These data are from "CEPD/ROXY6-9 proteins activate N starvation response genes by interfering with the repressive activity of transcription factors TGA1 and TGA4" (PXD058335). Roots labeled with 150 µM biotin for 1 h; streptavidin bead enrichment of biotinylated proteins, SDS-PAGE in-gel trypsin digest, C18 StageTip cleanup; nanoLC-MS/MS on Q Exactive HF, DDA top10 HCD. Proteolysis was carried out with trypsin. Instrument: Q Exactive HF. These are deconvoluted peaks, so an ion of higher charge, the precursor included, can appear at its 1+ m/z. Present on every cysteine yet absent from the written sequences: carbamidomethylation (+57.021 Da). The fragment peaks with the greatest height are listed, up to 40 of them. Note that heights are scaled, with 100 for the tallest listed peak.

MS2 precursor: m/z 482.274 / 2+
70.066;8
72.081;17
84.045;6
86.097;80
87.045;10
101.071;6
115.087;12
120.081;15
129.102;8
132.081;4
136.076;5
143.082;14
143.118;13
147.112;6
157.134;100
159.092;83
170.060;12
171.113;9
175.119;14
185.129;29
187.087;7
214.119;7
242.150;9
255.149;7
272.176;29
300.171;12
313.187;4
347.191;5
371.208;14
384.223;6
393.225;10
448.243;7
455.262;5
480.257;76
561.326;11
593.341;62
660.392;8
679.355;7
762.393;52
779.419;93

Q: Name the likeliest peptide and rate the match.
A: AIWLSAFR [almost certain, 99%]

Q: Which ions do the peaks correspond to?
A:
86.097 → immonium L/I
120.081 → immonium F
157.134 → a2
159.092 → immonium W
175.119 → y1
185.129 → b2
272.176 → internal IW-28
300.171 → internal IW
371.208 → b3
393.225 → y3
480.257 → y4
593.341 → y5
762.393 → y6-17
779.419 → y6